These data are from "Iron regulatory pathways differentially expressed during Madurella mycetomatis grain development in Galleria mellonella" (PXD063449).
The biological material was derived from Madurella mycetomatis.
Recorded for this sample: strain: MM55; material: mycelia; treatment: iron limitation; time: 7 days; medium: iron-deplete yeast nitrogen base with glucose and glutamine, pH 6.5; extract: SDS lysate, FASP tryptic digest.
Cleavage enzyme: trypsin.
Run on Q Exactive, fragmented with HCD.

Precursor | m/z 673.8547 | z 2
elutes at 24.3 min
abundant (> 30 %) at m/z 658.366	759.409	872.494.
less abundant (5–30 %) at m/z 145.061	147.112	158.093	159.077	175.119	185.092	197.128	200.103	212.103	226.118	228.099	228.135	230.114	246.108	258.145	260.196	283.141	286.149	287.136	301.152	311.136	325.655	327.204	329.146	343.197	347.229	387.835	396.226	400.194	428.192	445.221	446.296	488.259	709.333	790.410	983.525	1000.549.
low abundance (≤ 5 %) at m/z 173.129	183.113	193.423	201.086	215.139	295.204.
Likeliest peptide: SGTTQITGIANQR
Est. probability: 99%
Theoretical neutral mass: 1345.6950 Da
Precursor error: -0.1 ppm
Cleavages seen: 8 of 12
Protein: Pentafunctional AROM polypeptide (MMYC01_210504, A0A175VQK6)
Protein positions: 732-744
Taxon: Madurella mycetomatis
Peptide ends: one end was not made by the enzyme
Order not shown by the fragments: S1-G2, G8-I9, A10-Q12
Fragment annotation:
* 145.061 = b2
* 158.093 = y1-NH3
* 159.077 = internal GT
* 175.119 = y1
* 197.128 = internal IT-H2O
* 212.103 = internal TQ-H2O
* 215.139 = internal IT
* 228.099 = b3-H2O
* 230.114 = internal TQ
* 246.108 = b3
* 286.149 = y2-NH3
* 329.146 = b4-H2O
* 343.197 = internal TQI
* 400.194 = y3-NH3
* 488.259 = y4
* 658.366 = y6
* 759.409 = y7
* 872.494 = y8
* 983.525 = y9-NH3
* 1000.549 = y9